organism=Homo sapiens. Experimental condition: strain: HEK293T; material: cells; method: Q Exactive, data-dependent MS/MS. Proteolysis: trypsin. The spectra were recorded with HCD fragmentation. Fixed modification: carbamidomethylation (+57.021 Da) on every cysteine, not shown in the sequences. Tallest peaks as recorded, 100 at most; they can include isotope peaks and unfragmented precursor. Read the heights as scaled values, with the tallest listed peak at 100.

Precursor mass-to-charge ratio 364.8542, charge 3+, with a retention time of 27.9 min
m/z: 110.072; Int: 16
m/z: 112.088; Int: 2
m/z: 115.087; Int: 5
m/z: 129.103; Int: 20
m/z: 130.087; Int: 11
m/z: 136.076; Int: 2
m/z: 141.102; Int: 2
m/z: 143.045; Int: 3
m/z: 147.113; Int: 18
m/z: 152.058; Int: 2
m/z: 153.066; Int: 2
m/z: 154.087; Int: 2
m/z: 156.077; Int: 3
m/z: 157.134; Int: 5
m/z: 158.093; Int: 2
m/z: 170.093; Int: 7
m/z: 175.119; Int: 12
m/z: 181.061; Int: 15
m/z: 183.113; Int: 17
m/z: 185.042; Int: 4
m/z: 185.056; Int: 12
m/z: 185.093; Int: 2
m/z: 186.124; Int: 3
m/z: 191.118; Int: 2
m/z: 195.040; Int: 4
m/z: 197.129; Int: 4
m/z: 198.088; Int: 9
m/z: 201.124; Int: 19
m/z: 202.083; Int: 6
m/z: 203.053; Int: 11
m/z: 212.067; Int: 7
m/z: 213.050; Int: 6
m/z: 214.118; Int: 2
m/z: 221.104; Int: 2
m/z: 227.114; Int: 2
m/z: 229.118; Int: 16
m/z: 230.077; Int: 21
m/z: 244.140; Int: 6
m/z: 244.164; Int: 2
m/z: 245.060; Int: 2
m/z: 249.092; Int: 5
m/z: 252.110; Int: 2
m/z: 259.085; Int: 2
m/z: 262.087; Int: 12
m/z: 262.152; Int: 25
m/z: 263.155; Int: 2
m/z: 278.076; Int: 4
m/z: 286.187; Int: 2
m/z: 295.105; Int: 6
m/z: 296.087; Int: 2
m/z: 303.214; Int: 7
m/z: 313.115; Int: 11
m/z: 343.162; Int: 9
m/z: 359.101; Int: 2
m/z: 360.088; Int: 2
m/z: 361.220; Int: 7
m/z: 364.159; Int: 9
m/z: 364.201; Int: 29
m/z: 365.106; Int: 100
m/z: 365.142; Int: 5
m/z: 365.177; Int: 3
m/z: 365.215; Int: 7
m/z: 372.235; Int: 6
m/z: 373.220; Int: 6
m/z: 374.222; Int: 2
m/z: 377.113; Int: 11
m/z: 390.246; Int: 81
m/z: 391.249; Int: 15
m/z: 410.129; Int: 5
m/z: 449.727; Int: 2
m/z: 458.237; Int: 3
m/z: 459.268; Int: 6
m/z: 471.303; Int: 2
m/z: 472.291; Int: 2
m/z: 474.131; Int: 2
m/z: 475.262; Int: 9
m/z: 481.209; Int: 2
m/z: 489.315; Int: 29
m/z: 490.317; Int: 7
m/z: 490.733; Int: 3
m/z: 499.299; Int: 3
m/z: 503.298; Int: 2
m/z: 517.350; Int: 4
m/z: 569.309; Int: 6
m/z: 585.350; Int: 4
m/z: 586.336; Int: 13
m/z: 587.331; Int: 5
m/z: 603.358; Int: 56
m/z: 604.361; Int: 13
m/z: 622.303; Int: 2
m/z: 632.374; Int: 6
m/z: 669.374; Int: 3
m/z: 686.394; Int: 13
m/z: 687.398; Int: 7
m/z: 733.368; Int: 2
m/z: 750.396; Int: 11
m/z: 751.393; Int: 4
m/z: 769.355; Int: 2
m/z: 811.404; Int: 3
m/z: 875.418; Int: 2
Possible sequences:
1. LDNM[Oxidation]NVSRK (0.99)
Mods: oxidation on M4; Precursor mass error: +1.3 ppm; Bonds covered: 7 of 8; Protein match: E3 ubiquitin-protein ligase HUWE1 (HUWE1, Q7Z6Z7); Position in protein: 3395-3403; Protein's organism: Homo sapiens; Measured neutral mass: 1091.541 Da
Labelled peaks:
147.11 → y(1) +K
303.21 → y(2) +R
390.25 → y(3) +S
489.32 → y(4) +V
603.36 → y(5) +N
750.40 → y(6) +M[Oxidation]
229.12 → b(2) +LD
343.16 → b(3) +N
129.10 → y(1)-H2O
130.09 → y(1)-NH3
286.19 → y(2)-NH3
372.24 → y(3)-H2O
373.22 → y(3)-NH3
471.30 → y(4)-H2O
472.29 → y(4)-NH3
585.35 → y(5)-H2O
586.34 → y(5)-NH3
686.39 → y(6)-CH4SO
733.37 → y(6)-NH3
201.12 → a(2)
186.12 → int(NV-CO)
202.08 → int(DN-CO)
214.12 → int(NV)
230.08 → int(DN)
244.14 → int(SR)
262.09 → int(NM[Oxidation])
377.11 → int(DNM[Oxidation])
112.09 → R-NH3 immonium
374.22 → y(3)-NH3+i
391.25 → y(3)+i
490.32 → y(4)+i
604.36 → y(5)+i
687.40 → y(6)-CH4SO+i
751.39 → y(6)+i